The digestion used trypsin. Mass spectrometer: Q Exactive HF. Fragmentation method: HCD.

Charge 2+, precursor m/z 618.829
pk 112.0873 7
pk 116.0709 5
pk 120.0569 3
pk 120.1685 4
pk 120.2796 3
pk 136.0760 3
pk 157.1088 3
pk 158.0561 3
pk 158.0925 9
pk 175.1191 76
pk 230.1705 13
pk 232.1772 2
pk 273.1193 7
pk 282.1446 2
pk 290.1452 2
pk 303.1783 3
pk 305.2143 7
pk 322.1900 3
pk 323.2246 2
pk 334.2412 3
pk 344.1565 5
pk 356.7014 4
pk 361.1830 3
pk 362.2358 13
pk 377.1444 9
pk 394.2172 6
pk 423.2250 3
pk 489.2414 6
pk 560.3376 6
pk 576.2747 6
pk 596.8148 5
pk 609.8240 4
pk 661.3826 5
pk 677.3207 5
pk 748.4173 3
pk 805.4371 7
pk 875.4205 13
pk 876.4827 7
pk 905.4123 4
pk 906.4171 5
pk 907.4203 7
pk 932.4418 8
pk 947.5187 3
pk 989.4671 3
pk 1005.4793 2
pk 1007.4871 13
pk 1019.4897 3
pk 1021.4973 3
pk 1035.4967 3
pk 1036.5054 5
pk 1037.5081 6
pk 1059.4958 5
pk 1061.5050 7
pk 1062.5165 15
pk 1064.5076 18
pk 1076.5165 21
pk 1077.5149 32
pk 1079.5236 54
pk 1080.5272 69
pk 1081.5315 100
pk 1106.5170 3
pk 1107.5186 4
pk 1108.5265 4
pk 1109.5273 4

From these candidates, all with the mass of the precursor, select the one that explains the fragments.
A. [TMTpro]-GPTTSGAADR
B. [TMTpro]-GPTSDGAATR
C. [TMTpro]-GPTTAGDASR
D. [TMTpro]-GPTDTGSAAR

[TMTpro]-GPTTSGAADR, option A.

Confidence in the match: 99%
Interpreted peaks: 175.1191 (y1); 290.1452 (y2); 361.1830 (y3); 489.2414 (y5); 576.2747 (y6); 677.3207 (y7); 875.4205 (y9); 362.2358 (b1); 560.3376 (b3); 661.3826 (b4); 748.4173 (b5); 805.4371 (b6); 876.4827 (b7); 947.5187 (b8); 157.1088 (y1-H2O); 158.0925 (y1-NH3); 273.1193 (y2-NH3); 344.1565 (y3-NH3); 334.2412 (a1); 609.8240 (p-H2O^2+); 112.0873 (imm R-NH3); 305.2143 (tag ion)